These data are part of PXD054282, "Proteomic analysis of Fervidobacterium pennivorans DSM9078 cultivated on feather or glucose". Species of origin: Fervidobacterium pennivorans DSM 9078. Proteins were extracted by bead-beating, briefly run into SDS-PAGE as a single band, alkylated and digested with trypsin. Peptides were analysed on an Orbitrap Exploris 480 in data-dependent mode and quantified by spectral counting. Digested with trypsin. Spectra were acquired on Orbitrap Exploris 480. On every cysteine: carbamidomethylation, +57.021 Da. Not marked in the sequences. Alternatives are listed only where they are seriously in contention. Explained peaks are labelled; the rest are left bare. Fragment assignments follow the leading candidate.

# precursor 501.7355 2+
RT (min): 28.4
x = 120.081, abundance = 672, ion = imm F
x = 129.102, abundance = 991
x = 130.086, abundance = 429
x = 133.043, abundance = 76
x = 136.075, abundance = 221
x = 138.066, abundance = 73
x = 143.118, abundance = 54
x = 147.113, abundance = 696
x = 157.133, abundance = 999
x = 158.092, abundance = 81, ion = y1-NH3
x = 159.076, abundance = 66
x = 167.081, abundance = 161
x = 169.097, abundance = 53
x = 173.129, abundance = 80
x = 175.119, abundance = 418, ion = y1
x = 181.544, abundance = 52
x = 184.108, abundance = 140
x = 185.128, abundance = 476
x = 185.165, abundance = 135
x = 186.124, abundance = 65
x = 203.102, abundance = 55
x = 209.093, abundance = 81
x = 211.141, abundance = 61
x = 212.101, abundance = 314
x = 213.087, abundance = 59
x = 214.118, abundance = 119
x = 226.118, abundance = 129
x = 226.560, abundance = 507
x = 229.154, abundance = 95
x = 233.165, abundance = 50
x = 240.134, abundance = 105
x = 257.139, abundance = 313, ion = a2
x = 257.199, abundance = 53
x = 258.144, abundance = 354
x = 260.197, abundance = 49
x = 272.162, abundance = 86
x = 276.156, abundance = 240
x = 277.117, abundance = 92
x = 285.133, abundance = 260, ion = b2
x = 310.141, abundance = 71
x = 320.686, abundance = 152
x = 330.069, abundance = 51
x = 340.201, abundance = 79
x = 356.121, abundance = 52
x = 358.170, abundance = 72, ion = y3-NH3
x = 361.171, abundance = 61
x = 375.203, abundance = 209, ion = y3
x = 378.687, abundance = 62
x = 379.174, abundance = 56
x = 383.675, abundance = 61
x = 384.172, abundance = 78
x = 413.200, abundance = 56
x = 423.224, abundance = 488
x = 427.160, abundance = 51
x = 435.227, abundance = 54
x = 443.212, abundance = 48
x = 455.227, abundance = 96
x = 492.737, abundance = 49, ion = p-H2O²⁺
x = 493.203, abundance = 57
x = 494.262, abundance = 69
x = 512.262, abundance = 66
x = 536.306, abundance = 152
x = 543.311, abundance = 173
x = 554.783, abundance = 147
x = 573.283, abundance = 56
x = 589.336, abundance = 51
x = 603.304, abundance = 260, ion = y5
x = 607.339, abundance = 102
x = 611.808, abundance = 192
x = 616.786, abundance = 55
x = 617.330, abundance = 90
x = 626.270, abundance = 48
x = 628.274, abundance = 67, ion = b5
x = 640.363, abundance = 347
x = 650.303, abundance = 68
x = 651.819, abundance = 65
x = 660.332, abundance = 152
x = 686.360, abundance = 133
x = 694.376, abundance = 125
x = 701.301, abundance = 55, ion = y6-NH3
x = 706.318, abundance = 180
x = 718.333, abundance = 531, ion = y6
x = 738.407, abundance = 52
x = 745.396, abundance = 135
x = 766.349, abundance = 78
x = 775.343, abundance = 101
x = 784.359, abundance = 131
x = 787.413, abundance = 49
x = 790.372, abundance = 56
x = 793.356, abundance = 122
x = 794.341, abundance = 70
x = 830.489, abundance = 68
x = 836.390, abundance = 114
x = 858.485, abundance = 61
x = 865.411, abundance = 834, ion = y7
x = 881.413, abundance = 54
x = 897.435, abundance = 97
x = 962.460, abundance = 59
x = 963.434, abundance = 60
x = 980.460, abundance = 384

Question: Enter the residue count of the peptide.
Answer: Length: 8 residues.

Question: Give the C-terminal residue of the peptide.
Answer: It is arginine (R).

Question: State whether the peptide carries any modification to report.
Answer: None.

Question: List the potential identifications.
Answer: HFDLDAER 98%

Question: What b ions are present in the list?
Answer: b2 and b5.

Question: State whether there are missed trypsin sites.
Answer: It has none.

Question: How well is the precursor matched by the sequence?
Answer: Expected m/z 501.7356; deviation -0.2 ppm.

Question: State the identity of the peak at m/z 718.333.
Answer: Assignment for m/z 718.333: y6, i.e. the last 6 residues (DLDAER), charge 1+.